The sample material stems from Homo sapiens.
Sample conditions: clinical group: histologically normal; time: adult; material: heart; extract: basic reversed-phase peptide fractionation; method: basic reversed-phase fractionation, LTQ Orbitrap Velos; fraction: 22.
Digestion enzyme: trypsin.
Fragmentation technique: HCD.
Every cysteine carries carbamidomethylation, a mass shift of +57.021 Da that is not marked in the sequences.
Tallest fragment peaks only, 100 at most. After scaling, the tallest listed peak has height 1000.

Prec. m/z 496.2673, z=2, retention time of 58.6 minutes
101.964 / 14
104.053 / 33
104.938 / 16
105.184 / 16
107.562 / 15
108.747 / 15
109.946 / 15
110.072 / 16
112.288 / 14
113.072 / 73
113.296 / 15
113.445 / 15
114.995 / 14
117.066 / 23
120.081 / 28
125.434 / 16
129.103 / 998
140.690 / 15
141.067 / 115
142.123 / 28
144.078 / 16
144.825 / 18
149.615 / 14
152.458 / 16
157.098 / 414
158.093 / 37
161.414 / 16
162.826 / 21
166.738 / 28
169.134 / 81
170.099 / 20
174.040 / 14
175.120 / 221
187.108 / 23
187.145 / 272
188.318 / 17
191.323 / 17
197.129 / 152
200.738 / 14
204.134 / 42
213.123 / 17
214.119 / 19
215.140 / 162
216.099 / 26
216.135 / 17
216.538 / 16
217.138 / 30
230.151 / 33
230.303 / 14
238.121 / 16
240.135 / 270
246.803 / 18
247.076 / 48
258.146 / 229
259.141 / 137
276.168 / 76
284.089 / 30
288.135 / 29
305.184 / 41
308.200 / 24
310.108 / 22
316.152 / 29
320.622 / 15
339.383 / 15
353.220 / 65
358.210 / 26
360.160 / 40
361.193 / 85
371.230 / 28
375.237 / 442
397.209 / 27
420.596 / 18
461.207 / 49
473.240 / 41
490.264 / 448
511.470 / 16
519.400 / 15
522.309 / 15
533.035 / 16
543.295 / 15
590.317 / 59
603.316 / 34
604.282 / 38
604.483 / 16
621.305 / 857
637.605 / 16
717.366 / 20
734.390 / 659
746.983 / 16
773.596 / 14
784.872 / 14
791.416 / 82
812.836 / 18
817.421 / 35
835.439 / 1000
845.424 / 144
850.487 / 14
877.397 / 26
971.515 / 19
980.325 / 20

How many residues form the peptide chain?
Residues: 8.

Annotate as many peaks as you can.
835.44,y7
129.10,a1
621.31,y5
734.39,y6
490.26,y4
375.24,y3
157.10,b1
187.15,int TL-CO
240.14,b2-H2O
258.15,b2
175.12,y1
215.14,int TL
197.13,int TL-H2O
259.14,y2-NH3
276.17,y2
353.22,b3-H2O
461.21,int TLMD
247.08,int MD
473.24,y4-NH3
360.16,int LMD
604.28,y5-NH3
158.09,y1-NH3
817.42,b7
230.15,a2
104.05,Imm-M
316.15,int DVT
371.23,b3
358.21,y3-NH3
717.37,y6-NH3

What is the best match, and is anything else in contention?
1) [+43.0058]-ITLMDVTR	confident

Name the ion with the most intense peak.
m/z 835.439 represents y7, namely the last 7 residues (TLMDVTR), charge 1+.

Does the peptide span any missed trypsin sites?
The peptide contains none.